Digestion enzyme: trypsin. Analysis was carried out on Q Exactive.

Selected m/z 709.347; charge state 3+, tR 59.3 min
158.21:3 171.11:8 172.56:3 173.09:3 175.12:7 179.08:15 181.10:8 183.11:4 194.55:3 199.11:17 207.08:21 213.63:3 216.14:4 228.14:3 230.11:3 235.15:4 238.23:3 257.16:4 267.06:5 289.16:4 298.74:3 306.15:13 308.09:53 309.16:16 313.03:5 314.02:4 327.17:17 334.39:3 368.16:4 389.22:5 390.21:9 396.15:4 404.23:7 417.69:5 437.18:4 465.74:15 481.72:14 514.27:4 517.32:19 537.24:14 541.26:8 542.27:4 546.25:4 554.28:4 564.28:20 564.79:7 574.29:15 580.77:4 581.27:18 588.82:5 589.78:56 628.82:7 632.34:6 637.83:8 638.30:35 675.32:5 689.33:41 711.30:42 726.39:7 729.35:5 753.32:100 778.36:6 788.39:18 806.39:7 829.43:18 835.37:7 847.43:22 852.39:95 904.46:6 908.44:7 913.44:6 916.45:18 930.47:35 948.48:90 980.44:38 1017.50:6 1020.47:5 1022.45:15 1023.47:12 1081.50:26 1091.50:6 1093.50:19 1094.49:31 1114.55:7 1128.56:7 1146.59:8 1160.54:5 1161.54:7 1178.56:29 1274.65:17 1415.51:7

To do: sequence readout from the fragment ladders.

The precursor appears at m/z 709.347 with charge 3+; its neutral mass is 2125.019 Da.

Here is the y series, read from the C-terminus and starting from water plus a proton (19.018):
y1 175.12: +156.10 = R
y2 289.16: +114.04 = N
y3 390.21: +101.05 = T
y4 537.24: +147.03 = M(+15.99)
y5 638.30: +101.06 = T
y6 753.32: +115.02 = D
y7 852.39: +99.07 = V
y8 980.44: +128.05 = Q
y9 1081.50: +101.06 = T
y10 1178.56: +97.06 = P
From: last y ion; to: whole peptide (MH+); difference: 947.47 = a gap, not read here

The b ions, taken from the N-terminus, build up from a proton (1.007):
b2 257.16: +256.15 = possibly K + Q
b3 404.23: +147.07 = F
b4 517.32: +113.09 = L/I
b5 632.34: +115.02 = tentatively D
b 847.43: +215.09 = possibly N + T, or Q + S
b 948.48: +101.05 = T
b 1146.59: +198.11 = possibly P + T
b 1274.65: +128.06 = Q

Together the steps give <gap 256.15>FL<gap 115.02><gap 215.09>TPTQVDTM[Oxidation]TNR, with each open stretch written as its mass. I and L are not distinguished.

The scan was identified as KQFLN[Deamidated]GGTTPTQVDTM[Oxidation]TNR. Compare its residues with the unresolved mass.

256.15 = KQ (calculated 256.154)
115.02 = N[Deamidated] (calculated 115.027)
215.09 = GGT (calculated 215.091)
The whole peptide comes to 2125.011 Da, against 2125.019 measured.

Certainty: high
What each peak is: [(175.12, "y1"), (289.16, "y2"), (390.21, "y3"), (537.24, "y4"), (638.30, "y5"), (753.32, "y6"), (852.39, "y7"), (980.44, "y8"), (1081.50, "y9"), (541.26, "y9++"), (1178.56, "y10"), (589.78, "y10++"), (257.16, "b2"), (404.23, "b3"), (517.32, "b4"), (632.34, "b5"), (847.43, "b8"), (948.48, "b9"), (1146.59, "b11"), (1274.65, "b12"), (637.83, "b12++"), (574.29, "y5-CH4SO"), (689.33, "y6-CH4SO"), (368.16, "y6-H2O++"), (835.37, "y7-NH3"), (417.69, "y7-H2O++"), (916.45, "y8-CH4SO"), (481.72, "y8-H2O++"), (1017.50, "y9-CH4SO"), (1114.55, "y10-CH4SO"), (1160.54, "y10-H2O"), (1161.54, "y10-NH3"), (580.77, "y10-H2O++"), (581.27, "y10-NH3++"), (729.35, "b7-NH3"), (829.43, "b8-H2O"), (930.47, "b9-H2O"), (465.74, "b9-H2O++"), (514.27, "b10-H2O++"), (1128.56, "b11-H2O"), (564.79, "b11-H2O++"), (628.82, "b12-H2O++"), (171.11, "internal TP-CO"), (181.10, "internal TP-H2O"), (199.11, "internal TP"), (228.14, "internal QV"), (230.11, "internal TQ"), (309.16, "internal PTQ-H2O"), (327.17, "internal PTQ"), (389.22, "internal QFL")]